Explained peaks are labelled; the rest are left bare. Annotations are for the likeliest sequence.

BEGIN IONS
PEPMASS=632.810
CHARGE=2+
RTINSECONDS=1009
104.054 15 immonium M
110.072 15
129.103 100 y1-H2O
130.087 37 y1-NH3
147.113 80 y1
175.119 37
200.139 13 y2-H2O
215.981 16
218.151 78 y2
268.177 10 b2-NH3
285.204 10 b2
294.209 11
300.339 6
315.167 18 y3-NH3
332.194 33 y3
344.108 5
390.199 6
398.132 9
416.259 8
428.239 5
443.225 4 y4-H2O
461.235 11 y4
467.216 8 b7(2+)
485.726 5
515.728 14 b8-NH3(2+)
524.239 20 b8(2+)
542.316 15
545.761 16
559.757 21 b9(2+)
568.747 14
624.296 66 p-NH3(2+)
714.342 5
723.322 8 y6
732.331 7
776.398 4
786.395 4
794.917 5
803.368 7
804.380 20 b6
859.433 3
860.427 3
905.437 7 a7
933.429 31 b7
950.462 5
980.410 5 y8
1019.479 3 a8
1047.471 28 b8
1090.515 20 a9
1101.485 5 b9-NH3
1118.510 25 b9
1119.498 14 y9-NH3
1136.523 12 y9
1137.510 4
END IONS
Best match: KRQEMMENAK (99%)
Modified residues: none; Bond coverage: 7 of 9; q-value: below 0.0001; Species: Mus musculus; Observed mass: 1263.605 Da

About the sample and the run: Sample species: Mus musculus. Sample conditions: material: nuclear extract; extract: GFP-trap immunoprecipitate. Peptides were produced with trypsin as the protease. Mass spectrometer Q Exactive HF-X, fragmentation HCD.